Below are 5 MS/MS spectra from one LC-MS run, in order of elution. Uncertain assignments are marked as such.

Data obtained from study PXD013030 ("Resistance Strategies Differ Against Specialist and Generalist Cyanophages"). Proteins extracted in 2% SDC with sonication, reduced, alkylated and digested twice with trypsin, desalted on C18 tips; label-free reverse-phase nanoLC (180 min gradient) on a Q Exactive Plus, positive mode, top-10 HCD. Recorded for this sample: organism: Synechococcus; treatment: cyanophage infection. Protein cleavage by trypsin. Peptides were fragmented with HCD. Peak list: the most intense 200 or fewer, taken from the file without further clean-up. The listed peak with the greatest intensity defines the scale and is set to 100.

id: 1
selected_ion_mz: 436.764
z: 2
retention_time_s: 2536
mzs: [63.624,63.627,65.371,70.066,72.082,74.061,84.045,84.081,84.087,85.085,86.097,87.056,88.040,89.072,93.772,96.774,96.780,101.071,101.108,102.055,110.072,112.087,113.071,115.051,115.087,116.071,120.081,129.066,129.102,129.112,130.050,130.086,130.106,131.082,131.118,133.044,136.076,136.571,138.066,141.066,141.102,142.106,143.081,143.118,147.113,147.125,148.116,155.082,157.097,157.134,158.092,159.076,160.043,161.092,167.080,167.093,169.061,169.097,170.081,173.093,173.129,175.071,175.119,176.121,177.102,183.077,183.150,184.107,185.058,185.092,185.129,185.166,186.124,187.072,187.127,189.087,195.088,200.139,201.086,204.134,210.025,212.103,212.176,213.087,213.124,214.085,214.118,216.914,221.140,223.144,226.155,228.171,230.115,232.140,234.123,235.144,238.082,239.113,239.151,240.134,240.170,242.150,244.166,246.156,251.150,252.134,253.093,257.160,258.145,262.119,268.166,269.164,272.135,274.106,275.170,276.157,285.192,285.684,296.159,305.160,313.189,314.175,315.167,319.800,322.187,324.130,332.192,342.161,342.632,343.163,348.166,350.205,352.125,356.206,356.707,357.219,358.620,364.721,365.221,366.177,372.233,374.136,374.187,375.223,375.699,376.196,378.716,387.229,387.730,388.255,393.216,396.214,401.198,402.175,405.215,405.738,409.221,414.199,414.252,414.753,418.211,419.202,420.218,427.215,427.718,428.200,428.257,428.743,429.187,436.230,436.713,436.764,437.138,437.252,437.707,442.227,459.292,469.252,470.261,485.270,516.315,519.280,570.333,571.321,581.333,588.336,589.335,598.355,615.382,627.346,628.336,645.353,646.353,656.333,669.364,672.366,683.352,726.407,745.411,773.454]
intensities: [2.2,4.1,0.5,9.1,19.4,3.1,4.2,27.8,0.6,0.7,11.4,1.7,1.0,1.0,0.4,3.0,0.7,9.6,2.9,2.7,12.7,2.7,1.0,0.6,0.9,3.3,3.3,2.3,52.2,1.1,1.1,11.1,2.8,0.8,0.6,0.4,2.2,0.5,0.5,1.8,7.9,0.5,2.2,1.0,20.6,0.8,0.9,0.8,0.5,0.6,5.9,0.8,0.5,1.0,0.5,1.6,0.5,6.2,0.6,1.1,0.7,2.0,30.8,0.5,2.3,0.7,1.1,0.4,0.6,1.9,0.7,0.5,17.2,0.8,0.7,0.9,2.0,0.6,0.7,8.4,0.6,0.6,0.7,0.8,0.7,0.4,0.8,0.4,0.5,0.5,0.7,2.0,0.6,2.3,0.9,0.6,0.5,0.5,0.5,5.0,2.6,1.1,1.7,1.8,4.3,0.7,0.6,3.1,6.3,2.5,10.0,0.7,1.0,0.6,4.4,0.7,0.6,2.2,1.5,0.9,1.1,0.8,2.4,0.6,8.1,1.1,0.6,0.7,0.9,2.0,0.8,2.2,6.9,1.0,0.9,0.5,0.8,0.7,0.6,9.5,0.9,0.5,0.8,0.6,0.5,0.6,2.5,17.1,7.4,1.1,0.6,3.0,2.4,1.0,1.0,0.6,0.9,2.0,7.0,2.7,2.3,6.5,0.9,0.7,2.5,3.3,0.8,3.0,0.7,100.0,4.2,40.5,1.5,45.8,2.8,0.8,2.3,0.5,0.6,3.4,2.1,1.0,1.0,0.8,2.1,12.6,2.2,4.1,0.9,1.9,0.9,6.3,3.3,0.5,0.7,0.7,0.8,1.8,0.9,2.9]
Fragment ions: 147.113 [y1], 275.170 [y2], 388.255 [y3], 459.292 [y4], 645.353 [y5], 773.454 [y6], 387.229 [y6(2+)], 228.171 [b2], 485.270 [b4], 598.355 [b5], 726.407 [b6], 129.102 [y1-H2O], 130.086 [y1-NH3], 257.160 [y2-H2O], 258.145 [y2-NH3], 627.346 [y5-H2O], 628.336 [y5-NH3], 314.175 [y5-H2O(2+)], 378.716 [y6-NH3(2+)], 581.333 [b5-NH3], 436.764 [precursor(2+)], 313.189 [internal-ALQ], 72.082 [imm V], 84.045 [imm Q-NH3], 84.081 [imm K-NH3], 86.097 [imm L/I], 101.071 [imm Q], 101.108 [imm K], 85.085 [imm K-NH3 13C], 148.116 [y1 13C], 387.730 [y6(2+) 13C], 646.353 [y5 13C]
Best hit: VKE[+57.0215]ALQK
Match probability: 40%
Other candidates: VK[+57.0215]EALQK [35%]
Positional isomers that this scan does not fully resolve.

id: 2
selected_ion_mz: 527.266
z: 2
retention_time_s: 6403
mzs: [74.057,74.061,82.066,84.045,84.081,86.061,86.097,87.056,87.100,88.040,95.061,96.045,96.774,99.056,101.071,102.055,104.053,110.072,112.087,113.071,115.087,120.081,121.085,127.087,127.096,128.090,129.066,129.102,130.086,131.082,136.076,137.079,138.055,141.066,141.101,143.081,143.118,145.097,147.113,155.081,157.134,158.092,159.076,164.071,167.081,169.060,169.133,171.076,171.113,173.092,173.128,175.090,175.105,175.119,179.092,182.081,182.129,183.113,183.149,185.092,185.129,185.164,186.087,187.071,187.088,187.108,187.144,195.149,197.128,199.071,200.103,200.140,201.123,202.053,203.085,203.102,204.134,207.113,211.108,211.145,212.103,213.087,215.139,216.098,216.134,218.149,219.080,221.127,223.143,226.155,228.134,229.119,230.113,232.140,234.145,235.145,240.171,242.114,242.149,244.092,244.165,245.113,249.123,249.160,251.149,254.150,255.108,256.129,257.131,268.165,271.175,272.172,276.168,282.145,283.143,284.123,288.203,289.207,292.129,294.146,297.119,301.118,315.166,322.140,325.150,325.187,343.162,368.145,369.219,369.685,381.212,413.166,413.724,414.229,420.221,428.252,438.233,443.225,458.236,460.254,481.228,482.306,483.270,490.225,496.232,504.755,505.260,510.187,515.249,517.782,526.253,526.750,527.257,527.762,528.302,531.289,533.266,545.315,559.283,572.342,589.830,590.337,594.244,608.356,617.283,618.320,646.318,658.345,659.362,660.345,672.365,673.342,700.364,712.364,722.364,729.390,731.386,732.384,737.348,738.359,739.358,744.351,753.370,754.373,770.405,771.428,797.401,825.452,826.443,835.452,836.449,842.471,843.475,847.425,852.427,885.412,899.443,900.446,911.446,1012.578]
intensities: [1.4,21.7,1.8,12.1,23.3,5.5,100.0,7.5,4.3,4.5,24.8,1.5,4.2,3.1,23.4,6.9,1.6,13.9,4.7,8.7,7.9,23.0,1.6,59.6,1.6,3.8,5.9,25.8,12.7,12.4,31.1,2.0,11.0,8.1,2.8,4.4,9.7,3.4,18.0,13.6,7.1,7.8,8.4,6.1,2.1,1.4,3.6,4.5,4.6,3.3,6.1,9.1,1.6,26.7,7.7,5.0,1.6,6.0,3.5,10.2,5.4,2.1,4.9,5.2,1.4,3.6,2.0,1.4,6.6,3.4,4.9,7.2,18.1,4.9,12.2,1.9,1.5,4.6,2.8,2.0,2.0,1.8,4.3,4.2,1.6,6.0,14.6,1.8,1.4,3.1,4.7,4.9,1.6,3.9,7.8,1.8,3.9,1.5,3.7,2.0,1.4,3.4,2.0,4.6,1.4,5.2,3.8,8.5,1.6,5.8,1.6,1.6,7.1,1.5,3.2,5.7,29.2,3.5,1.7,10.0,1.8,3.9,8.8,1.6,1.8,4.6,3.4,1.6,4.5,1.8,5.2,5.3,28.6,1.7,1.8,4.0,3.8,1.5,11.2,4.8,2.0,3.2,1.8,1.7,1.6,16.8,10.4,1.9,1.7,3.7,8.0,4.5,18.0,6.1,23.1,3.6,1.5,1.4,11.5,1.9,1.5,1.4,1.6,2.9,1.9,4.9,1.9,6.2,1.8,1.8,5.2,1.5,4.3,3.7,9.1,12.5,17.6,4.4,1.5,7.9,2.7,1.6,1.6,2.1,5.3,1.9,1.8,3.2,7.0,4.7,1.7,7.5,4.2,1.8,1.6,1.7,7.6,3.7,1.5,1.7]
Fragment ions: 147.113 [y1], 218.149 [y2], 381.212 [y3], 770.405 [y6], 899.443 [y7], 155.081 [b1], 284.123 [b2], 413.166 [b3], 129.102 [y1-H2O], 130.086 [y1-NH3], 200.140 [y2-H2O], 201.123 [y2-NH3], 127.087 [a1], 256.129 [a2], 84.045 [imm E-H2O], 84.081 [imm K-NH3], 86.097 [imm L/I], 102.055 [imm E], 120.081 [imm F], 136.076 [imm Y], 87.100 [imm L/I 13C], 121.085 [imm F 13C], 128.090 [a1 13C], 137.079 [imm Y 13C], 257.131 [a2 13C], 900.446 [y7 13C]
Best hit: [+57.0215]-PEEIFYAK
Match probability: 65%

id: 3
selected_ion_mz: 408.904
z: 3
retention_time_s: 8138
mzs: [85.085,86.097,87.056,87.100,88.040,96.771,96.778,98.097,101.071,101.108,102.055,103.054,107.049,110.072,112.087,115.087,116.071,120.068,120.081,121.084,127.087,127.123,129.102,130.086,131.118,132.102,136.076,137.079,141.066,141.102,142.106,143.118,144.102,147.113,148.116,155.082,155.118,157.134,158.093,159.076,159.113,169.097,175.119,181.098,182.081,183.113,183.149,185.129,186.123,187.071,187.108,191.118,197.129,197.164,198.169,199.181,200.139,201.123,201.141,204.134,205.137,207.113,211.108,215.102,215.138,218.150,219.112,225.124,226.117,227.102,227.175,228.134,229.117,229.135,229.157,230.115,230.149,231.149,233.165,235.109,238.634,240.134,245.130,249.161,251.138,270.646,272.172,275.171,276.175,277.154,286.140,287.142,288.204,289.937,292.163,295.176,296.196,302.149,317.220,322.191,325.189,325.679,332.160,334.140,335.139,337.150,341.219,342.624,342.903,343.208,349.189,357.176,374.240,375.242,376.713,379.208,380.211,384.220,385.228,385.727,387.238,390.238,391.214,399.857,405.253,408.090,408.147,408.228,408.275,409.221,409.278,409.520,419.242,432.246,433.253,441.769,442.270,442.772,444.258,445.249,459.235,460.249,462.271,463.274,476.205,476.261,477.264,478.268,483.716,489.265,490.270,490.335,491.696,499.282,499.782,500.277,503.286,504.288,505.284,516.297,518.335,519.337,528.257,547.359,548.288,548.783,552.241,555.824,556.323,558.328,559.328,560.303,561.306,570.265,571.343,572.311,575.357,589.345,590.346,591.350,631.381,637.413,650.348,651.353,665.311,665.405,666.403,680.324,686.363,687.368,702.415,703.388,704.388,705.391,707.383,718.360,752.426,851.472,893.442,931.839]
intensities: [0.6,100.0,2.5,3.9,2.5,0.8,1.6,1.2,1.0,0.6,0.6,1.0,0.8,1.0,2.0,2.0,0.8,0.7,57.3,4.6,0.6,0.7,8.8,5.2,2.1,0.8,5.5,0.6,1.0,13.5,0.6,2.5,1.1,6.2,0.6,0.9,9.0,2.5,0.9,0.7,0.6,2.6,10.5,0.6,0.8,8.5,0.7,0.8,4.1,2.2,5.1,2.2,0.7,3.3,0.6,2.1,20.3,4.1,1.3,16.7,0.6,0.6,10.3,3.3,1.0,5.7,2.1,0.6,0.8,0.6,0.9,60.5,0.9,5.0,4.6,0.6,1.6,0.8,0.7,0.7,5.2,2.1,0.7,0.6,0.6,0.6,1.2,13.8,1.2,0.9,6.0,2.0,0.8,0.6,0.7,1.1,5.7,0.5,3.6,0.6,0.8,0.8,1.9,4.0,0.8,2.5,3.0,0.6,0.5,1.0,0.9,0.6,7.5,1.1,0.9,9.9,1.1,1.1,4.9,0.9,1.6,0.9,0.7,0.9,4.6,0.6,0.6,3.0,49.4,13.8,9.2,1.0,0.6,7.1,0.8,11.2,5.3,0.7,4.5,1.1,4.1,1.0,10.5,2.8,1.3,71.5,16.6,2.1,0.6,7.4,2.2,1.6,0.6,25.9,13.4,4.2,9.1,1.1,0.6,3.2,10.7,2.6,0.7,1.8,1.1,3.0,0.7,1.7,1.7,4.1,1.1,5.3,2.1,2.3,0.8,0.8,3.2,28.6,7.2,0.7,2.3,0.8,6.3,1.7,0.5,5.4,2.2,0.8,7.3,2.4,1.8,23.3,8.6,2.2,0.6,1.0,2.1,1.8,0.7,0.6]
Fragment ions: 147.113 [y1], 218.150 [y2], 317.220 [y3], 159.113 [y3(2+)], 432.246 [y4], 503.286 [y5], 650.348 [y6], 325.679 [y6(2+)], 186.123 [b1], 349.189 [b2], 462.271 [b3], 575.357 [b4], 129.102 [y1-H2O], 130.086 [y1-NH3], 200.139 [y2-H2O], 201.123 [y2-NH3], 332.160 [b2-NH3], 444.258 [b3-H2O], 445.249 [b3-NH3], 558.328 [b4-NH3], 547.359 [a4], 286.140 [internal-ADV], 334.140 [internal-FAD], 357.176 [internal-ADVA], 390.238 [internal-YLL], 86.097 [imm L/I], 88.040 [imm D], 101.108 [imm K], 120.081 [imm F], 136.076 [imm Y], 87.100 [imm L/I 13C], 121.084 [imm F 13C], 137.079 [imm Y 13C], 148.116 [y1 13C], 201.141 [y2-H2O 13C], 287.142 [internal-ADV 13C], 433.253 [y4 13C], 463.274 [b3 13C], 504.288 [y5 13C], 559.328 [b4-NH3 13C], 651.353 [y6 13C]
Best hit: [+57.0215]-KYLLFADVAK
Match probability: 55%
Other candidates: K[+57.0215]YLLFADVAK [20%]
Positional isomers that this scan does not fully resolve.

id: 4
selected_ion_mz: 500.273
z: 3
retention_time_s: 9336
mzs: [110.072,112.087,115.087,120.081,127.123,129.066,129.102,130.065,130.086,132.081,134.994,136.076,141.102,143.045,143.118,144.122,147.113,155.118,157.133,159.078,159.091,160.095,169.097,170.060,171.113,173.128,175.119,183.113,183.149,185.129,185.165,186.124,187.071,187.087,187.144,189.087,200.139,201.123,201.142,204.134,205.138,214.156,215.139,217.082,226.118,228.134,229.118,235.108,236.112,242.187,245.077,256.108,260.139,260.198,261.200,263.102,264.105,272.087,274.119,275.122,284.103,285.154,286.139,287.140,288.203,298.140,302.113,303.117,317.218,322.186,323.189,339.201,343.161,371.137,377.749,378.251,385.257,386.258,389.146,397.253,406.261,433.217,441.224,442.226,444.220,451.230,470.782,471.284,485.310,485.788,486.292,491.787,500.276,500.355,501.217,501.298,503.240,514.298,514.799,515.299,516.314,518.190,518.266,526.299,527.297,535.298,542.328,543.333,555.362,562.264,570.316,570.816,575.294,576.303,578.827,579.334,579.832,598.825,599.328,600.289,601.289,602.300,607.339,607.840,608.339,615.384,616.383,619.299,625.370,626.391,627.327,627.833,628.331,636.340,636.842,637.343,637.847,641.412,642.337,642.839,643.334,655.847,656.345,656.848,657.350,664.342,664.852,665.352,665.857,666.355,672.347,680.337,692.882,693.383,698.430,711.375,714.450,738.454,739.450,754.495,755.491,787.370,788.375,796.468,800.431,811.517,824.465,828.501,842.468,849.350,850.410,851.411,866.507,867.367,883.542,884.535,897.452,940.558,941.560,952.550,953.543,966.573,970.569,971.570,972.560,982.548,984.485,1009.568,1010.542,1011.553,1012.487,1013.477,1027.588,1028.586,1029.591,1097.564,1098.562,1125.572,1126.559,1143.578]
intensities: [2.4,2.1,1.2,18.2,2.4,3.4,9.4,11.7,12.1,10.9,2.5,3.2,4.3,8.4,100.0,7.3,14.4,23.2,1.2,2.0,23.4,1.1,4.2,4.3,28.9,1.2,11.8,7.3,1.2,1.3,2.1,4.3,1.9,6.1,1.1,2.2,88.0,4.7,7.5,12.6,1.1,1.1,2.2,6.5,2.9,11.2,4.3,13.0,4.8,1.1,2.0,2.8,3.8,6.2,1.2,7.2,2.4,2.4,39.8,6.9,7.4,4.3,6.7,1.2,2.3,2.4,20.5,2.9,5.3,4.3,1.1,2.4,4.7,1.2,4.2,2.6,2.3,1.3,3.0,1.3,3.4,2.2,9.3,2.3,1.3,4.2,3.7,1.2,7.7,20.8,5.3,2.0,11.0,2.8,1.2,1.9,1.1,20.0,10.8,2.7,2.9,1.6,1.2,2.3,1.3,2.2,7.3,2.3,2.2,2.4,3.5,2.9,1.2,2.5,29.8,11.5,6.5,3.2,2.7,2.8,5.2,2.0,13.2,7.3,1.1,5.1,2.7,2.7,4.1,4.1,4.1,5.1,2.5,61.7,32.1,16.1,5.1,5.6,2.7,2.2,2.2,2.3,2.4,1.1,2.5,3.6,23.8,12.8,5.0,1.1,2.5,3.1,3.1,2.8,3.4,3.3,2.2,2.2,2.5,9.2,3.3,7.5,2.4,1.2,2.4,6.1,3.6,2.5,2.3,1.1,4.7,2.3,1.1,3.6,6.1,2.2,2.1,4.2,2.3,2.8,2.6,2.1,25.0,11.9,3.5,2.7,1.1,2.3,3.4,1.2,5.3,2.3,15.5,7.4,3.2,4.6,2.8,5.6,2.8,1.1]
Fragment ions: 147.113 [y1], 260.198 [y2], 485.310 [y4], 641.412 [y5], 754.495 [y6], 377.749 [y6(2+)], 883.542 [y7], 970.569 [y8], 485.788 [y8(2+)], 578.827 [y9(2+)], 636.340 [y10(2+)], 692.882 [y11(2+)], 228.134 [b2], 343.161 [b3], 129.102 [y1-H2O], 130.086 [y1-NH3], 242.187 [y2-H2O], 866.507 [y7-NH3], 952.550 [y8-H2O], 570.316 [y9-NH3(2+)], 627.833 [y10-NH3(2+)], 200.139 [a2], 500.276 [precursor(3+)], 339.201 [internal-PQL], 371.137 [internal-DWS-H2O], 389.146 [internal-DWS], 518.190 [internal-DWSE], 112.087 [imm R-NH3], 159.091 [imm W], 160.095 [imm W 13C], 201.142 [a2 13C], 261.200 [y2 13C], 378.251 [y6(2+) 13C], 486.292 [y8(2+) 13C], 570.816 [y9-NH3(2+) 13C], 579.334 [y9(2+) 13C], 579.832 [y9(2+) 13C2], 628.331 [y10-NH3(2+) 13C], 636.842 [y10(2+) 13C], 637.343 [y10(2+) 13C2], 637.847 [y10(2+) 13C3], 693.383 [y11(2+) 13C], 971.570 [y8 13C]
Best hit: [+57.0215]-GLDWSELRPQLK
Match probability: 60%
Other candidates: GLDWSE[+57.0215]LRPQLK [10%]
Positional isomers that this scan does not fully resolve.

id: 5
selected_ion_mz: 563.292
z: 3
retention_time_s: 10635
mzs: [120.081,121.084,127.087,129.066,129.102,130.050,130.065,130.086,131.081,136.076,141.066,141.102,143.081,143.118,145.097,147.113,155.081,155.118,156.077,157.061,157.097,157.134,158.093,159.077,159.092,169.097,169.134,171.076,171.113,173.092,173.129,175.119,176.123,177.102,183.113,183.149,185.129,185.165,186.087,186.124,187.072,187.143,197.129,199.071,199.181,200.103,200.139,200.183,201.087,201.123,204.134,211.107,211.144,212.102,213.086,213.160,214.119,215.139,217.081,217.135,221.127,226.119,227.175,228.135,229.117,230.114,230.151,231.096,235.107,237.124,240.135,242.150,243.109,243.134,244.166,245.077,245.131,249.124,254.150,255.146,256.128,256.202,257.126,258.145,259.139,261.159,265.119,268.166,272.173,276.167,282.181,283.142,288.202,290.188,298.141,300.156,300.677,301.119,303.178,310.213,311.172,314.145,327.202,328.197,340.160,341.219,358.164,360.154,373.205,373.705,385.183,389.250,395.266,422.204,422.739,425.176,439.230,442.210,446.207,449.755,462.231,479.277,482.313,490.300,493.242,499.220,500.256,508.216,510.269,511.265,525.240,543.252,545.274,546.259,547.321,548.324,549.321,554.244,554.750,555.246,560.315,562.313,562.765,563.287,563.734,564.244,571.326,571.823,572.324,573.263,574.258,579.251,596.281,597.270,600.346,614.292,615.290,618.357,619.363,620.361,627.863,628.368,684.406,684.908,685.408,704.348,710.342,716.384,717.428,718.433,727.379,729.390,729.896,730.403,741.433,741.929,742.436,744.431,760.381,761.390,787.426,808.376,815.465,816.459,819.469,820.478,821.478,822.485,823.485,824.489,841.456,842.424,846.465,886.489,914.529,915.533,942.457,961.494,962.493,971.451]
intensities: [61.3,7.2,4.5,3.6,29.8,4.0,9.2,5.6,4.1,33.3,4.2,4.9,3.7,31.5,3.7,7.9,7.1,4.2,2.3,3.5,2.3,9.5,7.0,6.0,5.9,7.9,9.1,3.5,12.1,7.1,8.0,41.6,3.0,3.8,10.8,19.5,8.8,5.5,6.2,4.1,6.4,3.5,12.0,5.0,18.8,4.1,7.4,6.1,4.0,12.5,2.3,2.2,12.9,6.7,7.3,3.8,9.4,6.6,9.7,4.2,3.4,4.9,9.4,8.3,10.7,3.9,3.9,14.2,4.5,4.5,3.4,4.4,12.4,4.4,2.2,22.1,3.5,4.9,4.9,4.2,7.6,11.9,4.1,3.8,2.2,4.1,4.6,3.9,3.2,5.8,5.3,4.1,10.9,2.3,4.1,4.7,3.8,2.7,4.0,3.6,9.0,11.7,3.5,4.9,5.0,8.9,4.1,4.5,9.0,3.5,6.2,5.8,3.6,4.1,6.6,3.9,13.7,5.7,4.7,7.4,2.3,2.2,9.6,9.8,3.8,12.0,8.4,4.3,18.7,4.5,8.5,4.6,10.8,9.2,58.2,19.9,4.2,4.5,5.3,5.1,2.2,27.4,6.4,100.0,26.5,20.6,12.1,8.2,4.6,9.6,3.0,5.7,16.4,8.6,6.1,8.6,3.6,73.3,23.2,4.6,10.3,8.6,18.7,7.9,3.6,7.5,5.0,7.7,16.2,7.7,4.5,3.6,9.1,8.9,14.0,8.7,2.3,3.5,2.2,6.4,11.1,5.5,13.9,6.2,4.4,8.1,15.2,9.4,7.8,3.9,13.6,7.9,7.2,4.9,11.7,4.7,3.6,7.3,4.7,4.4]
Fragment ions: 175.119 [y1], 276.167 [y2], 389.250 [y3], 490.300 [y4], 547.321 [y5], 618.357 [y6], 717.428 [y7], 846.465 [y8], 961.494 [y9], 129.066 [b1], 243.109 [b2], 314.145 [b3], 385.183 [b4], 442.210 [b5], 543.252 [b6], 614.292 [b7], 727.379 [b8], 971.451 [b10], 158.093 [y1-NH3], 259.139 [y2-NH3], 186.124 [y3-H2O(2+)], 600.346 [y6-H2O], 300.677 [y6-H2O(2+)], 425.176 [b5-NH3], 525.240 [b6-H2O], 596.281 [b7-H2O], 597.270 [b7-NH3], 710.342 [b8-NH3], 200.103 [internal-AAG], 212.102 [internal-AGT-H2O], 228.135 [internal-VAG], 230.114 [internal-AGT], 257.126 [internal-NAA], 300.156 [internal-ALD], 358.164 [internal-LDE], 373.205 [internal-GTLT], 176.123 [y1 13C], 548.324 [y5 13C], 615.290 [b7 13C], 619.363 [y6 13C], 620.361 [y6 13C2], 718.433 [y7 13C], 962.493 [y9 13C]
Best hit: [+57.0215]-ANAAGTALDEVAGTLTR
Match probability: 70%